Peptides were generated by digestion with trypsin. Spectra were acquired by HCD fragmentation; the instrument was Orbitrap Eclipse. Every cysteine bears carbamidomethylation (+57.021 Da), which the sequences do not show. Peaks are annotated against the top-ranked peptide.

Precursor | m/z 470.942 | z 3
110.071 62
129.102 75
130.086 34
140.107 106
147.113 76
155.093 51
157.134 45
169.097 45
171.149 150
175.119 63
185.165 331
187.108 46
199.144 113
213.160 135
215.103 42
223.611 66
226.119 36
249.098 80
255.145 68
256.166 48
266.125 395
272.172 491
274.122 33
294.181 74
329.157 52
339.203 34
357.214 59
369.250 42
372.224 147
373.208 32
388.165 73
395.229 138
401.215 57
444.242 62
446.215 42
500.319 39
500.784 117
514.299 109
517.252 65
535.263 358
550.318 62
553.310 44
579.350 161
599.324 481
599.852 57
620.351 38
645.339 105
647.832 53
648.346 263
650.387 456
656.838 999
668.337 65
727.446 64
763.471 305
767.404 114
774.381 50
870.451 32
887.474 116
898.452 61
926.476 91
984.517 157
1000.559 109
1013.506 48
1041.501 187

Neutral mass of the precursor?
The m/z less the proton mass (1.00728), all multiplied by 3, is 1409.804 Da.

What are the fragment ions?
  110.07 immonium H
  129.10 y1-18
  130.09 y1-17
  147.11 y1
  223.61 b4-18^2+
  249.10 b2-17
  266.13 b2
  294.18 y2
  339.20 int(AK[Propionyl]T-18)
  357.21 int(AK[Propionyl]T)
  369.25 int(IAK[Propionyl])
  395.23 y3
  446.22 b4-18
  517.25 b5-18
  535.26 b5
  550.32 b10-18^2+
  579.35 y4
  620.35 a6
  648.35 b6
  650.39 y5
  763.47 y6

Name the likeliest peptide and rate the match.
HQPTAIIAK[Propionyl]TFK
Assignment confidence: good

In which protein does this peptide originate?
Transketolase (TKT, P29401, Homo sapiens), residues 233 to 244.

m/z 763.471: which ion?
The annotation at m/z 763.471 is y6, which stands for the last 6 residues (IAKTFK), charge 1+.

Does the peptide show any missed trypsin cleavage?
It has none.

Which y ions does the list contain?
y1, y2, y3, y4, y5 and y6.